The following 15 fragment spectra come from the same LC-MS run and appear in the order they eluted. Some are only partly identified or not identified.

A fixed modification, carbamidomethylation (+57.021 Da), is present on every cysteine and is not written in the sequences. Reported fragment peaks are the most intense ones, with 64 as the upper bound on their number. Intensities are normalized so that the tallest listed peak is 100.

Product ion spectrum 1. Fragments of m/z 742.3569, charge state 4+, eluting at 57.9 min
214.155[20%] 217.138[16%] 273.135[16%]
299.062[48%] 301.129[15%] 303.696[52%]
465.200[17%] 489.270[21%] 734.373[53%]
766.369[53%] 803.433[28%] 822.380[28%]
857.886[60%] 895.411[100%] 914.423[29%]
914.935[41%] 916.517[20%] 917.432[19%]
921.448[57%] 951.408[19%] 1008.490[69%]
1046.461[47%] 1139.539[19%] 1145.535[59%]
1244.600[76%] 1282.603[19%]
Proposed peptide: HYKDDVKEVGN[Deamidated]GQEGGLMIENYNDIK
Conf.: 80%
Fragment ions: 489.270 = y4; 766.369 = y6; 895.411 = y7; 1008.490 = y8; 1139.539 = y9; 301.129 = b2; 857.886 = b16++; 914.423 = b17++; 1145.535 = y21-H2O++; 273.135 = a2

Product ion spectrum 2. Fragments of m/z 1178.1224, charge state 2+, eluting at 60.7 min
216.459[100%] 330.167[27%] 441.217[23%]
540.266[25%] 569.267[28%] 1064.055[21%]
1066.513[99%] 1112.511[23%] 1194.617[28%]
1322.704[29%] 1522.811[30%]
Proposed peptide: IDTINFQTVKKPETAVQMYK via the M+1 peak
Conf.: 50%
Alternatives: IDTIN[Deamidated]FQTVKKPETAVQMYK (prob. 25%); IDTINFQ[Deamidated]TVKKPETAVQMYK (prob. 10%)
Either deamidation, or the instrument picked a heavier isotope.
Fragment ions for the first candidate: 441.217 = y3; 569.267 = y4; 1066.513 = y9; 1194.617 = y10; 1322.704 = y11; 1522.811 = y13; 330.167 = b3; 540.266 = b5-NH3

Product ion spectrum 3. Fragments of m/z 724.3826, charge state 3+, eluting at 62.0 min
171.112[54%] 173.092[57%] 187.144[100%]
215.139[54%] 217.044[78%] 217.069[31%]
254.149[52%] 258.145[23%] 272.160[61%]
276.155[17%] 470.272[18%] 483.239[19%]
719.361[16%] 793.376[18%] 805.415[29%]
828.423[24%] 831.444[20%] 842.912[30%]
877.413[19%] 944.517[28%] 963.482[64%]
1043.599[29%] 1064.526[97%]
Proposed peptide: TAADNKNIHYVIIDDVIQ[Deamidated]K
Conf.: 85%
Fragment ions: 276.155 = y2; 831.444 = y7; 944.517 = y8; 1043.599 = y9; 173.092 = b2; 828.423 = b8; 483.239 = b9++; 258.145 = y2-H2O; 470.272 = NKNI internal

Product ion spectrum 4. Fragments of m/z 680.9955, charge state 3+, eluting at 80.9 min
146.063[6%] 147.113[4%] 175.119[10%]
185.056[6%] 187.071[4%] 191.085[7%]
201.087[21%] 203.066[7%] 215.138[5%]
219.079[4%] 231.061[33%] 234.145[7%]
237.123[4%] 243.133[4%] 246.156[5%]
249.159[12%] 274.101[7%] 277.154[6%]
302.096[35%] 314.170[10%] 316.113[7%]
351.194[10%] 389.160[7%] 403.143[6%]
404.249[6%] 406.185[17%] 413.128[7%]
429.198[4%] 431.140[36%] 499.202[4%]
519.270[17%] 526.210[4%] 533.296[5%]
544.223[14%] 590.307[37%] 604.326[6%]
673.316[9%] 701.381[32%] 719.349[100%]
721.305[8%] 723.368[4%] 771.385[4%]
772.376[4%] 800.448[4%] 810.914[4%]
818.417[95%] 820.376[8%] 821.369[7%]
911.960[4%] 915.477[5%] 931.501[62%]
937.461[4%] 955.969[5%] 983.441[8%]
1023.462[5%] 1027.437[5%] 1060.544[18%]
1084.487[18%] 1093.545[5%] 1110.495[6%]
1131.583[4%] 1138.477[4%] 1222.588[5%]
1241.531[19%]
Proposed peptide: MSTTGIEVEGVDVPAEGLSK, carrying a sodium ion in place of a proton (+21.982 Da) at an undetermined site
Conf.: 40%
Fragment ions: 147.113 = y1; 234.145 = y2; 404.249 = y4; 533.296 = y5; 604.326 = y6; 701.381 = y7; 351.194 = y7++; 800.448 = y8; 915.477 = y9; 1222.588 = y12; 810.914 = y16++; 911.960 = y18++; 219.079 = b2; 1027.437 = b10; 1241.531 = b12; 191.085 = a2

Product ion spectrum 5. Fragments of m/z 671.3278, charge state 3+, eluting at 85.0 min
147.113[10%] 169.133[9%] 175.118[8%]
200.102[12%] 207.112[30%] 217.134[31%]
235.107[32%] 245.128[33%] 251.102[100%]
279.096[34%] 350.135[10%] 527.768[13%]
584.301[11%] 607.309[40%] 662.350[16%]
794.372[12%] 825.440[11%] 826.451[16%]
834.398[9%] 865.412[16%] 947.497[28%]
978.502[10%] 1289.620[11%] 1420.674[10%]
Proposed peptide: DYAQIMGDGLIDDKITDK via the M+1 peak
Conf.: 90%
Fragment ions: 147.113 = y1; 947.497 = y8; 1420.674 = y13; 279.096 = b2; 350.135 = b3; 251.102 = a2

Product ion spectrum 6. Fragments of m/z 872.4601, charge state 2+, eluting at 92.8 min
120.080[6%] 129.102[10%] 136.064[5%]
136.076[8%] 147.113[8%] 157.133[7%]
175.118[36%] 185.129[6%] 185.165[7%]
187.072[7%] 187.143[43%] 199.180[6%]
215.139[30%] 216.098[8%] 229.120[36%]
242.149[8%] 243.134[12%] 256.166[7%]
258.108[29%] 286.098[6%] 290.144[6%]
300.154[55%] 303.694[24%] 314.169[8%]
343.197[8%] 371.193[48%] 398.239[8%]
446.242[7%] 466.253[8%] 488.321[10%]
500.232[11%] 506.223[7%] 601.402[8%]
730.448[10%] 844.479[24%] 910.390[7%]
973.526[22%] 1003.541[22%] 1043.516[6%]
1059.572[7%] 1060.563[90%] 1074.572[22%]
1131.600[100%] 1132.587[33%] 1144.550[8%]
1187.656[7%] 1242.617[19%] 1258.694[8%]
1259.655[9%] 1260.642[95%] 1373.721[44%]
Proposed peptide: LDAALEASQ[Deamidated]NELSLIR
Conf.: 90%
Alternatives: LDAALEASQN[Deamidated]ELSLIR (prob. 5%)
Same sequence; the site is what is uncertain.
Fragment ions for the first candidate: 175.118 = y1; 488.321 = y4; 601.402 = y5; 730.448 = y6; 844.479 = y7; 973.526 = y8; 1060.563 = y9; 1131.600 = y10; 1260.642 = y11; 1373.721 = y12; 229.120 = b2; 300.154 = b3; 371.193 = b4; 1043.516 = y9-NH3; 1242.617 = y11-H2O; 343.197 = a4; 157.133 = AL-CO internal; 185.129 = AL internal; 187.072 = DA internal; 215.139 = LE-CO internal; 243.134 = LE internal; 256.166 = AAL internal; 258.108 = DAA internal; 314.169 = ALE internal

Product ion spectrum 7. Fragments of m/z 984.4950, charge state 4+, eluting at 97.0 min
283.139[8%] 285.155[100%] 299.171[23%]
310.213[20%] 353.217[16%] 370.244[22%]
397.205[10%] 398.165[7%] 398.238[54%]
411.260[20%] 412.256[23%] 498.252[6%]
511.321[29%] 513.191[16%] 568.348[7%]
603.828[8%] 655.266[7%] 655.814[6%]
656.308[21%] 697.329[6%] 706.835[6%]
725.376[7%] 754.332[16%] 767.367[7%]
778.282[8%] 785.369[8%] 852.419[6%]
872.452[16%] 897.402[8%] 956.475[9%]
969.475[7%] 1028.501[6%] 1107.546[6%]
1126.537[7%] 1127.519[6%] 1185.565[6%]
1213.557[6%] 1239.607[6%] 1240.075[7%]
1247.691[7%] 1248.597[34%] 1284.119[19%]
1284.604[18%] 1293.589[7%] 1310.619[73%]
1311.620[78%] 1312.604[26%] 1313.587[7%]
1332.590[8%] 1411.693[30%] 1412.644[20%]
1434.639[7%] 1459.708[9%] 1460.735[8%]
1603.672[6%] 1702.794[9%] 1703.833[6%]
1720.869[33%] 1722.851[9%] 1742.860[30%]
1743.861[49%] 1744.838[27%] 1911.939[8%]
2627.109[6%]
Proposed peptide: unidentified

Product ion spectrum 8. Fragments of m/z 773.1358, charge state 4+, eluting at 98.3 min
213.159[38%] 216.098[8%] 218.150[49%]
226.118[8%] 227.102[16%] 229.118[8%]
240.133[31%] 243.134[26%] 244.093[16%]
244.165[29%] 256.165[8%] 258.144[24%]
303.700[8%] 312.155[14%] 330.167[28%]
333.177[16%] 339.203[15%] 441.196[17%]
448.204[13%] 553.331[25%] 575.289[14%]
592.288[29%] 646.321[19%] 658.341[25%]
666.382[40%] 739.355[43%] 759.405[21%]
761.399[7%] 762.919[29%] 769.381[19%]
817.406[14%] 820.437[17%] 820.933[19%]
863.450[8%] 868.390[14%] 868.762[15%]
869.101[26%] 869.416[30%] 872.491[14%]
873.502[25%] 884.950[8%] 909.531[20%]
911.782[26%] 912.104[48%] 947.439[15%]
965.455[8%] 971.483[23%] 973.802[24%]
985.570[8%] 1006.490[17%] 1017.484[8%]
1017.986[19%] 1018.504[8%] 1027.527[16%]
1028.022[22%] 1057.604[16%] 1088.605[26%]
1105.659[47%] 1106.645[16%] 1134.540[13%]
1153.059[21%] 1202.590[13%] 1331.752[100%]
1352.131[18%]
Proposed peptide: GISVEAEVGTIGGEEDGIIGRGELAPIDDAK, carrying a sodium ion in place of a proton (+21.982 Da) at an undetermined site
Conf.: 40%
Fragment ions: 218.150 = y2; 333.177 = y3; 448.204 = y4; 658.341 = y6; 762.919 = y15++; 820.437 = y16++; 884.950 = y17++; 1017.484 = y20++; 1153.059 = y23++; 1202.590 = y24++; 868.762 = y26+++; 911.782 = y27+++; 973.802 = y29+++; 258.144 = b3; 240.133 = b3-H2O; 339.203 = b4-H2O; 441.196 = PIDD internal; 820.933 = y16++ 13C; 869.101 = y26+++ 13C; 1017.986 = y20++ 13C

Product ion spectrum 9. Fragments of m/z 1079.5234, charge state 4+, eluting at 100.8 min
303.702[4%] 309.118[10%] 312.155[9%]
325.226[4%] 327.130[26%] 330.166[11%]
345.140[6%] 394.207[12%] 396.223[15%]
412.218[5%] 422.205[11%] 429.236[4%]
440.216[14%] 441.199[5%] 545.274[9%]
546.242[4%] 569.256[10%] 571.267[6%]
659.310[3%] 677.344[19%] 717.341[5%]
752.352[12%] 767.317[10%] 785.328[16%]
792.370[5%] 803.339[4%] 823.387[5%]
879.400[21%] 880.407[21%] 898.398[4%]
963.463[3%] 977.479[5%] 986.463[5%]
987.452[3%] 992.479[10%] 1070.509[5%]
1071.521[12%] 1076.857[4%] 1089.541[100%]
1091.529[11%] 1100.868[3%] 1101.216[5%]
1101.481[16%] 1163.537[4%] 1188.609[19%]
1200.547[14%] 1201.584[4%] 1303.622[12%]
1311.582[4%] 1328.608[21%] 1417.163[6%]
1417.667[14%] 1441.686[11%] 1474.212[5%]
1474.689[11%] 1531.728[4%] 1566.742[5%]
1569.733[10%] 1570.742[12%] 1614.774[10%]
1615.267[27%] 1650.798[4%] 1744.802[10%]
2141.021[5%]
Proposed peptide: EQSLEDTIVAPAINPN[Deamidated]QEIWKKDEFDDVPLSDTQETAK
Conf.: 45%
Alternatives: EQSLEDTIVAPAINPNQ[Deamidated]EIWKKDEFDDVPLSDTQETAK (prob. 20%); EQSLEDTIVAPAIN[Deamidated]PNQEIWKKDEFDDVPLSDTQETAK (prob. 10%)
Same sequence; the site is what is uncertain.
Fragment ions for the first candidate: 677.344 = y6; 792.370 = y7; 879.400 = y8; 992.479 = y9; 1089.541 = y10; 545.274 = y10++; 1188.609 = y11; 1303.622 = y12; 1417.667 = y24++; 1474.689 = y25++; 1566.742 = y27++; 1615.267 = y28++; 1650.798 = y29++; 1100.868 = y29+++; 345.140 = b3; 803.339 = b7; 330.166 = y6-H2O++; 1071.521 = y10-H2O; 327.130 = b3-H2O; 440.216 = b4-H2O; 441.199 = b4-NH3; 569.256 = b5-H2O; 785.328 = b7-H2O; 312.155 = DVP internal; 396.223 = PAIN internal; 429.236 = DTIV internal; 880.407 = y8 13C

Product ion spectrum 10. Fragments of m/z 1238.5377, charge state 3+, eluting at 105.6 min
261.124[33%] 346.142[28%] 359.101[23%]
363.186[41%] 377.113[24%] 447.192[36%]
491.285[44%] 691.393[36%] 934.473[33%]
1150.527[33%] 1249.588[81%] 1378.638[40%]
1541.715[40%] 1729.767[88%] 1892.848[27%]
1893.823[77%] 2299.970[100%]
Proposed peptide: MVDTCAAEFESATPYFYSTYEWENESIKSEK via the M+1 peak
Conf.: 90%
Fragment ions: 363.186 = y3; 491.285 = y4; 691.393 = y6; 934.473 = y8; 1249.588 = y10; 1378.638 = y11; 1541.715 = y12; 1729.767 = y14; 1892.848 = y15; 1150.527 = y18++; 346.142 = b3; 447.192 = b4; 261.124 = PY internal; 359.101 = DTC-H2O internal; 377.113 = DTC internal

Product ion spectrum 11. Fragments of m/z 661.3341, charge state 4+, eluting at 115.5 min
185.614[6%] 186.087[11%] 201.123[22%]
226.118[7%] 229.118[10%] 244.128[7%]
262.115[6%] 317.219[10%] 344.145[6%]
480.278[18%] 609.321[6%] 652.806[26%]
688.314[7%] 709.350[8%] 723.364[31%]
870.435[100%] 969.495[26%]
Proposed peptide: DKN[Deamidated]GKNVGFDIDLANAVFNEYGIK
Conf.: 75%
Alternatives: DKNGKN[Deamidated]VGFDIDLANAVFNEYGIK (prob. 15%)
Fragment ions for the first candidate: 317.219 = y3; 480.278 = y4; 609.321 = y5; 723.364 = y6; 870.435 = y7; 969.495 = y8; 244.128 = b2; 652.806 = b12++; 709.350 = b13++; 226.118 = b2-H2O; 186.087 = AN internal; 201.123 = DI-CO internal; 229.118 = DI internal; 262.115 = FN internal; 344.145 = DID internal

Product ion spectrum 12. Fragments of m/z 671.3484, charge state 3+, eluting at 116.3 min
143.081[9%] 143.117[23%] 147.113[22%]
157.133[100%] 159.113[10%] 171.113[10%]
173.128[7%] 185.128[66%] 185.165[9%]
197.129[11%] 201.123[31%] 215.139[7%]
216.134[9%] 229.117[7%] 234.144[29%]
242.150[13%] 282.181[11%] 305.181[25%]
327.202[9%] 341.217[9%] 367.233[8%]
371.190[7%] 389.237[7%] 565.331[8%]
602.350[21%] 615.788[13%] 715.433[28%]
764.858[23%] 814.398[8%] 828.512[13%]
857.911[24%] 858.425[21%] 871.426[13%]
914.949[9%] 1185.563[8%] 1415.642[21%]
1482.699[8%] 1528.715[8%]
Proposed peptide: AILSVLDDQQVQDFLASK + a sodium ion in place of a proton (+21.982 Da) (site open)
Conf.: 90%
Fragment ions: 147.113 = y1; 234.144 = y2; 305.181 = y3; 565.331 = y5; 1415.642 = y12; 1528.715 = y13; 764.858 = y13++; 814.398 = y14++; 857.911 = y15++; 185.128 = b2; 216.134 = y2-H2O; 201.123 = y4-NH3++; 367.233 = b4-H2O; 157.133 = a2

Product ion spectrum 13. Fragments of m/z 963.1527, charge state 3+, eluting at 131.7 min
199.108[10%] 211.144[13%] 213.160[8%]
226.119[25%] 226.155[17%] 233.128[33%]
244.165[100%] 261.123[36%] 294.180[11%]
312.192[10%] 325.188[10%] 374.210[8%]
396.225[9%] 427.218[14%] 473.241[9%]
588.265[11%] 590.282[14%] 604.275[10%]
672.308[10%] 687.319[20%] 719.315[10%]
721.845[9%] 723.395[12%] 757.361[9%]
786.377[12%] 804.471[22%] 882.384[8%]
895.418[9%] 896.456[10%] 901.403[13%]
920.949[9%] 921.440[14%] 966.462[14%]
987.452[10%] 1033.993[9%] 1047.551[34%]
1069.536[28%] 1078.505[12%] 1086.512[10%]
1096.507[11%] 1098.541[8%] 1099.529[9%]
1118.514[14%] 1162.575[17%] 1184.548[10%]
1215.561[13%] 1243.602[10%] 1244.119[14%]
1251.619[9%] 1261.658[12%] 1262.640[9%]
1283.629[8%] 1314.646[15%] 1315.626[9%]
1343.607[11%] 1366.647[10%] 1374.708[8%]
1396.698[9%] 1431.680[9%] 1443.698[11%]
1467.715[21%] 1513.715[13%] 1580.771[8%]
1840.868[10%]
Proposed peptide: not identified

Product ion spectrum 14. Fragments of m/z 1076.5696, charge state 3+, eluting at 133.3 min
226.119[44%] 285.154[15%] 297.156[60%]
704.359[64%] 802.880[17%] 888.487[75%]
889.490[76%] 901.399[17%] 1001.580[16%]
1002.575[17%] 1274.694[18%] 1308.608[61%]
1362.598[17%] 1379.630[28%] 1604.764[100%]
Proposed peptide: DLKDLSIAQLATLAGIPQAPTQYDPYAQ[Deamidated]PK
Conf.: 55%
Fragment ions: 704.359 = y6; 1308.608 = y11; 1604.764 = y14; 802.880 = y14++; 226.119 = PQ internal; 297.156 = PQA internal

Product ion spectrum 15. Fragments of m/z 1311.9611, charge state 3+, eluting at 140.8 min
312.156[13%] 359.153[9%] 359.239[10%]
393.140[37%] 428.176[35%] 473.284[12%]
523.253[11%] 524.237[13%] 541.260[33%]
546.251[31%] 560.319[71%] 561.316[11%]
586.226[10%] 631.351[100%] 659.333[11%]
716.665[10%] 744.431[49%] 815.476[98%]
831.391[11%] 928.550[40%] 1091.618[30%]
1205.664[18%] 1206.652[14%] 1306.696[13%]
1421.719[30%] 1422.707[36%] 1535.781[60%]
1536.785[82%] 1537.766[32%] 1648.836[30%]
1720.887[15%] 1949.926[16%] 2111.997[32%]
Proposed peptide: QETSIPDVYAIGDCATVYDNAINDTNYIALASNALR via the M+2 peak
Conf.: 80%
Alternatives: QETSIPDVYAIGDCATVYDN[Deamidated]AINDTNYIALASNALR via the M+1 peak (prob. 5%)
Either deamidation, or the instrument picked a heavier isotope.
Fragment ions for the first candidate: 359.239 = y3; 473.284 = y4; 560.319 = y5; 631.351 = y6; 744.431 = y7; 815.476 = y8; 928.550 = y9; 1091.618 = y10; 1205.664 = y11; 1306.696 = y12; 1421.719 = y13; 1535.781 = y14; 1648.836 = y15; 2111.997 = y19; 359.153 = b3; 428.176 = b4-H2O; 541.260 = b5-H2O; 312.156 = PDV internal; 393.140 = YDN internal; 546.251 = PDVYA internal; 1536.785 = y14 13C

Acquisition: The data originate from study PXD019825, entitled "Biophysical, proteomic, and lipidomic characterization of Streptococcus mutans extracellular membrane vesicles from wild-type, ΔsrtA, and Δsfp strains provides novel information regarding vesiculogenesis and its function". The origin of the sample is Streptococcus mutans serotype C. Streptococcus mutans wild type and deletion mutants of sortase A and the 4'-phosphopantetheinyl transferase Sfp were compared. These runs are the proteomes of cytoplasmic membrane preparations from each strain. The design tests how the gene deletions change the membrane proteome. Conditions of this sample: material: cytoplasmic membrane; medium: Terleckyj defined medium; genotype: srtA deletion. The protein sample was treated with trypsin for digestion. These spectra were measured on Q Exactive HF.